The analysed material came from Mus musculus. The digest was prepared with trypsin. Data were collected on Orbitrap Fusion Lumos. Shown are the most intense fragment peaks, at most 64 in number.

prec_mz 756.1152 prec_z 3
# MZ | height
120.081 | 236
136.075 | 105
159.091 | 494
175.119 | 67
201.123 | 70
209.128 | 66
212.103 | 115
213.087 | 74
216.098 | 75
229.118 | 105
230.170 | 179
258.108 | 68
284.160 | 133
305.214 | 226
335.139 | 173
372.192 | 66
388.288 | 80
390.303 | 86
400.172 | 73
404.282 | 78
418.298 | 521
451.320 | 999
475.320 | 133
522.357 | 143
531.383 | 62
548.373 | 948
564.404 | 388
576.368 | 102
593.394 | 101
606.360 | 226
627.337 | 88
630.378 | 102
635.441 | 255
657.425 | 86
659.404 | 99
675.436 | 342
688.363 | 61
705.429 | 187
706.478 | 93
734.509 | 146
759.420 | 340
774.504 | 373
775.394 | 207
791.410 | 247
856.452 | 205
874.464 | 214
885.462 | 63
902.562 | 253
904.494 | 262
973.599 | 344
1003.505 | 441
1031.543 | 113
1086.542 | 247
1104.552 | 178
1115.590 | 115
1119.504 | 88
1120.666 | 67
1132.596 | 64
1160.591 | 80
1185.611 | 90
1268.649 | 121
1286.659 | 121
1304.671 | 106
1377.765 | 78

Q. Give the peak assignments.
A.
mz,ion
451.320,y1
548.373,y2
475.320,b2
576.368,b3
675.436,b4
774.504,b5
902.562,b6
973.599,b7
1120.666,b8
1377.765,b10
659.404,y3-H2O
657.425,b4-H2O
120.081,immonium F
305.214,intact tag

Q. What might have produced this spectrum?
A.
  (+304.21)-GLTVVQAFQELVEPK(+304.21)	high, 98%
Likely also present: (+304.21)-GYYSVETVTLLVALK(+304.21) (3+), giving y2 564.404, y3 635.441, b3 688.363, y4 734.509, b4 775.394, b5 874.464, b6 1003.505, b7 1104.552, b9 1304.671